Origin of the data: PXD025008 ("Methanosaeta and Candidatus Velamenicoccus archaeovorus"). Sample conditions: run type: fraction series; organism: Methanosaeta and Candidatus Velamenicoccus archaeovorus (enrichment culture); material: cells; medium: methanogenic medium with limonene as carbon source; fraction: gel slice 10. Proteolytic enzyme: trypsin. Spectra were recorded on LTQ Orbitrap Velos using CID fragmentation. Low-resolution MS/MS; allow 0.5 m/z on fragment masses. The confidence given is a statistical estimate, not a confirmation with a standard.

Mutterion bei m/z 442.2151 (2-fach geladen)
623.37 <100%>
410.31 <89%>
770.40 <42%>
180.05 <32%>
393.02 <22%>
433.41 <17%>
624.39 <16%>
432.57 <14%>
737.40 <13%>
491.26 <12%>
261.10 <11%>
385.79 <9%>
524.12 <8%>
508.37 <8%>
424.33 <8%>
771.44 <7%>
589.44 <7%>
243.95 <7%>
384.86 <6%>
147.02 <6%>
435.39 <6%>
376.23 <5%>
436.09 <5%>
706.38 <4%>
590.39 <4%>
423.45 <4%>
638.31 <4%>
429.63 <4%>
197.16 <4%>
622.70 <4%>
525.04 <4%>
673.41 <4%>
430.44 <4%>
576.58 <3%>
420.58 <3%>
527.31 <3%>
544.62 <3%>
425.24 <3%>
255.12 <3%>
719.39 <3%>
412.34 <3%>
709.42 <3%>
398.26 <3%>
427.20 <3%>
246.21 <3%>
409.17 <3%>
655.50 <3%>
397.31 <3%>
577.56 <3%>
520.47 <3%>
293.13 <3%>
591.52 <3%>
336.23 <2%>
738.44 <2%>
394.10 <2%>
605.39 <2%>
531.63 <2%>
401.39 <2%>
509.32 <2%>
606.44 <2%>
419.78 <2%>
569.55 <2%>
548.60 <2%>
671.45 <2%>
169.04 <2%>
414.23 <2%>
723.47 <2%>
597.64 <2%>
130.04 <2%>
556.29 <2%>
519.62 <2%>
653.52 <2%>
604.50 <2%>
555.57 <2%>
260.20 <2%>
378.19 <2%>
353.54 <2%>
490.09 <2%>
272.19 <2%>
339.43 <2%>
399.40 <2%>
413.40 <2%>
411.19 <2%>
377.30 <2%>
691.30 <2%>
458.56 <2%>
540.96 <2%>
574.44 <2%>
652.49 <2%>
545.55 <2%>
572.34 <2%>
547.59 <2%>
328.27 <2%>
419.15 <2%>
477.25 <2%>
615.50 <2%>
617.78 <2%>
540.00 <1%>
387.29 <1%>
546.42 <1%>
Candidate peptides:
  LM[Oxidation]DDFVK (prob. 0.99)
Share of listed intensity explained: 41%
Cleavages seen: 6 of 6
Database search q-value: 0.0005
Peak identities: 246.21 -> y2 | 261.10 -> b2 | 376.23 -> b3 | 377.30 -> b3 isotope | 385.79 -> y6²⁺ | 433.41 -> prec-H2O²⁺ | 491.26 -> b4 | 508.37 -> y4 | 509.32 -> y4 isotope | 605.39 -> y5-H2O | 623.37 -> y5 | 624.39 -> y5 isotope | 638.31 -> b5 | 709.42 -> a6 | 719.39 -> b6-H2O | 737.40 -> b6 | 738.44 -> b6 isotope | 770.40 -> y6 | 771.44 -> y6 isotope